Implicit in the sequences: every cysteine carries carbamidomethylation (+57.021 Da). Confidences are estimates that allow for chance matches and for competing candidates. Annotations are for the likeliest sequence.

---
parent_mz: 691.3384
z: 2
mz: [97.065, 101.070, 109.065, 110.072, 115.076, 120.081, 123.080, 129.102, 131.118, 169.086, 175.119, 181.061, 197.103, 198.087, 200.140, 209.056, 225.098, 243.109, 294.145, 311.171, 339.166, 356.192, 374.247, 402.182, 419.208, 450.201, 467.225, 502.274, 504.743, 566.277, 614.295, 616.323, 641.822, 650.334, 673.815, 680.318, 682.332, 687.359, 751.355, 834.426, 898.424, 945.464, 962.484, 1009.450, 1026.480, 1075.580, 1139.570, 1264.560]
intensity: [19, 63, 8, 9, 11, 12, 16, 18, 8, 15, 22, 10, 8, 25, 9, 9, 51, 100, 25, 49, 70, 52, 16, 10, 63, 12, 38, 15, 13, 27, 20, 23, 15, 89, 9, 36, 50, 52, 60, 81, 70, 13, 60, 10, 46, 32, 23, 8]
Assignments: y1 +R = 175.12; y3 +PM[+15.9949] = 419.21; y4 +F = 566.28; y5 +N = 680.32; y6 +A = 751.36; y7 +F = 898.42; y8 +Q = 1026.48; y9 +I = 1139.57; b2 +QN = 243.11; b3 +I = 356.19; y3-NH3 = 402.18; y4-CH4SO = 502.27; y5-CH4SO = 616.32; y6-CH4SO = 687.36; y7-CH4SO = 834.43; y8-CH4SO = 962.48; y8-NH3 = 1009.45; b2-H2O = 225.10; b3-NH3 = 339.17; b4-NH3 = 467.23; b5-NH3 = 614.30; b8-H2O = 945.46; a1 = 101.07; precursor-H2O²⁺ = 682.33; F immonium = 120.08
Interpretation: QNIQFANFPM[+15.9949]R (confidence 99%)
Modifications: oxidation on M10 | Elemental formula: C61H92N18O17S | Calculated monoisotopic mass: 1380.6609 Da | Backbone bonds with an ion: 8 of 10 | Measured neutral mass: 1380.662 Da | Residues whose order the peaks leave open: Q1-N2, P9-M10

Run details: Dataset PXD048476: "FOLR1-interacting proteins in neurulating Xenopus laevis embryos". Organism(s): Xenopus laevis. Protein digestion was performed with trypsin. For these measurements the instrument was Q Exactive.